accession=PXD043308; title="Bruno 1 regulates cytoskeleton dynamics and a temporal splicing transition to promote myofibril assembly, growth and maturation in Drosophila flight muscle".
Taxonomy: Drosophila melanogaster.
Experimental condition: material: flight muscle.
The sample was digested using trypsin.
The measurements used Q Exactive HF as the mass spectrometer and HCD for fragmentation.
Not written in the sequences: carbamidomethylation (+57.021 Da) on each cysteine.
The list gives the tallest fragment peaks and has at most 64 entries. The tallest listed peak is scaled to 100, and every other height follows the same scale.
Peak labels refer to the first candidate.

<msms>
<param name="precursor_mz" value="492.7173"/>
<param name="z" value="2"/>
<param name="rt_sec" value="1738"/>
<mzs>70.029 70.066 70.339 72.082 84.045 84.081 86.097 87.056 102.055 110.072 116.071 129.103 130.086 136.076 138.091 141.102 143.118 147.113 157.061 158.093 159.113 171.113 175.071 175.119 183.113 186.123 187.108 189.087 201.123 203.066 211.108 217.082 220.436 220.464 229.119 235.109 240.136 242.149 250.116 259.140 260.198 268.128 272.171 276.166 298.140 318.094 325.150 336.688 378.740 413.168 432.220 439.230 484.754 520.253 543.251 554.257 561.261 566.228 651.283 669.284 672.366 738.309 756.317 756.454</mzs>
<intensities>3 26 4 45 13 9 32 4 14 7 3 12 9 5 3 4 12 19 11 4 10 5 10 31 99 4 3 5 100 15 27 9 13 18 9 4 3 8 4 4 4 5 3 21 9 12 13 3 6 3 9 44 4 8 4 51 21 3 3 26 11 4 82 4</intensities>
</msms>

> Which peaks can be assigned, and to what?
imm. V (72.082); imm. E-H2O (84.045); a1 (102.055); imm. Y (136.076); y1-NH3 (158.093); int(VS-CO) (159.113); int(SD-CO) (175.071); y1 (175.119); int(VS) (187.108); a2 (201.123); int(SD) (203.066); b2-H2O (211.108); b2 (229.119); y2-NH3 (259.140); y2 (276.166); b3-H2O (298.140); int(SDD) (318.094); b4-H2O (413.168); y3 (439.230); y4 (554.257); y5 (669.284); y6-H2O (738.309); y6 (756.317)

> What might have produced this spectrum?
EVSDDYTR [very high]

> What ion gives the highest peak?
What appears at m/z 201.123 is a2, namely the first 2 residues (EV), charge 1+, minus CO.

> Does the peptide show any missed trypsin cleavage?
It has none.